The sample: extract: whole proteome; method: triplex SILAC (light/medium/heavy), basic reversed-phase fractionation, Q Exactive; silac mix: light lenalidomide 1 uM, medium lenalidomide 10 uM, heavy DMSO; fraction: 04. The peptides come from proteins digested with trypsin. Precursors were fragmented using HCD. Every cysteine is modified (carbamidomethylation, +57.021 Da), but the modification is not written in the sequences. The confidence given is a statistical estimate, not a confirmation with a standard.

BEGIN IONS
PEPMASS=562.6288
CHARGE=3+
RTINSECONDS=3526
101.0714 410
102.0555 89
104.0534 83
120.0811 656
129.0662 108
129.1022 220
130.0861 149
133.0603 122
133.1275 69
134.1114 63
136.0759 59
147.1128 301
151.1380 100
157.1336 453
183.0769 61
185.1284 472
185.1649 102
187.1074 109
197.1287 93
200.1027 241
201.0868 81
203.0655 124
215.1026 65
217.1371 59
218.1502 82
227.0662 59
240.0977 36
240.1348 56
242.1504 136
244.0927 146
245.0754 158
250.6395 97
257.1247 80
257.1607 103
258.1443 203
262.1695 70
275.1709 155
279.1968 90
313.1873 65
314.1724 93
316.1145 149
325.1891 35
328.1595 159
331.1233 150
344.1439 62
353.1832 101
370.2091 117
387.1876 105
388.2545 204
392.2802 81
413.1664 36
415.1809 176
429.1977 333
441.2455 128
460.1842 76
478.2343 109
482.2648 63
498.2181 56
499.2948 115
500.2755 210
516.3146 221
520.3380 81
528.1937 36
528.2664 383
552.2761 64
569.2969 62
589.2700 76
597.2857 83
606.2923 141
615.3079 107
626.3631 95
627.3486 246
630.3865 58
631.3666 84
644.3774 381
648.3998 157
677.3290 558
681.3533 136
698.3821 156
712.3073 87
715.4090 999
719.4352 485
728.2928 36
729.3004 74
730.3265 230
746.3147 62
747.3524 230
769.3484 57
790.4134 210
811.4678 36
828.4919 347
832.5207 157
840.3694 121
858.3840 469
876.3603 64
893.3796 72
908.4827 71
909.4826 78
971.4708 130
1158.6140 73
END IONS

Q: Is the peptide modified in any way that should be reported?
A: No, none to report.

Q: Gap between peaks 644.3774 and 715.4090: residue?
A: The gap is 71.0316, which matches alanine (A), residue mass 71.0371.

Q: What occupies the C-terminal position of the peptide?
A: The residue is lysine (K).

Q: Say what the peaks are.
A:
immonium Q	101.0714
immonium E	102.0555
y1-H2O	129.1022
y1-NH3	130.0861
y1	147.1128
a2	157.1336
int. AE-H2O	183.0769
b2	185.1284
int. VS	187.1074
int. AQ	200.1027
int. AE	201.0868
int. SD	203.0655
int. DV	215.1026
int. ED-H2O	227.0662
int. QL	242.1504
int. DQ	244.0927
int. ED	245.0754
int. QQ	257.1247
y2-H2O	257.1607
y2-NH3	258.1443
y2	275.1709
int. QLA	313.1873
b3	314.1724
int. AED	316.1145
int. AQQ	328.1595
int. SDQ	331.1233
int. EDV	344.1439
int. QQL	370.2091
y3	388.2545
int. AEDV	415.1809
b4	429.1977
int. QLAQ	441.2455
a5	500.2755
y4	516.3146
b5	528.2664
b6-H2O	597.2857
y5-NH3	627.3486
y5	644.3774
y6-NH3	698.3821
b7-H2O	712.3073
y6	715.4090
b7	730.3265
y7-NH3	811.4678
y7	828.4919
b8-H2O	840.3694
b8	858.3840
b9	971.4708
y10	1158.6140

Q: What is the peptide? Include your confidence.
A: LAEDVSDQLAQQLQK
Certainty: secure, 99%

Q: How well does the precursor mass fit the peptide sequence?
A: theoretical_mz=562.6283; error=+0.8 ppm.

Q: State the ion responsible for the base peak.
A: m/z 715.4090 is y6: the last 6 residues (AQQLQK), charge 1+.

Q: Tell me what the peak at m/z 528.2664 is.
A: It is b5 at m/z 528.2664: the first 5 residues (LAEDV), charge 1+.